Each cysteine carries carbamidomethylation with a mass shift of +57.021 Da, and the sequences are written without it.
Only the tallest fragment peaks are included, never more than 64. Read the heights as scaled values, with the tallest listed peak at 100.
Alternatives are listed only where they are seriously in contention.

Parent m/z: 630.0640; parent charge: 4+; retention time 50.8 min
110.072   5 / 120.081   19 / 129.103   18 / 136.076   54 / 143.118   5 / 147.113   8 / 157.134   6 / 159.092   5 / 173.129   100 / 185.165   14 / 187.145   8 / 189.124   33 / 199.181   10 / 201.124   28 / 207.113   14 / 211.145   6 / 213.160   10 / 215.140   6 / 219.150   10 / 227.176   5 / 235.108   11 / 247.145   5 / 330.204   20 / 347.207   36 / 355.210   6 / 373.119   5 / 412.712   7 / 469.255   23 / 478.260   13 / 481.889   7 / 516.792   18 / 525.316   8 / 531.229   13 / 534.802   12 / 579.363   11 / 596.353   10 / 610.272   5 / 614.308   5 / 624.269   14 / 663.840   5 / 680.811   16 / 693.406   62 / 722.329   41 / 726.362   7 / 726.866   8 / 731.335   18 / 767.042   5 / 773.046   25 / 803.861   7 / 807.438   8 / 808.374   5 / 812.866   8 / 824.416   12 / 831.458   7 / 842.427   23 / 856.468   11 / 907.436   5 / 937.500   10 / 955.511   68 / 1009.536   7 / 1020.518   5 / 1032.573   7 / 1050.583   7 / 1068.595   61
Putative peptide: TVPCDVIHSHDWLTYPAGIHAK
P(correct): 90%
Modified residues: only the fixed ones
Molecular formula: C114H169N31O32S
Monoisotopic mass: 2516.2271 Da
Bonds covered: 7 of 21
Precursor neutral mass: 2516.227 Da
Fragment annotation:
mz,ion
147.11,y1
355.21,y3
525.32,y5
596.35,y6
693.41,y7
347.21,y7++
856.47,y8
773.05,y20+++
201.12,b2
129.10,y1-H2O
173.13,a2
373.12,PCD internal
722.33,PCDVIH internal
110.07,immonium H
136.08,immonium Y
159.09,immonium W

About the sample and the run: Conditions of this sample: organism: mouse cecal microbiota; treatment: 100% U-13C glucose labelling; medium: deoxygenated M9 medium with 0.3 g/L sodium thioglycolate; setting: anaerobic incubation. The peptides come from proteins digested with trypsin. The fragmentation method was HCD, and the measurements were made on Orbitrap Fusion Lumos.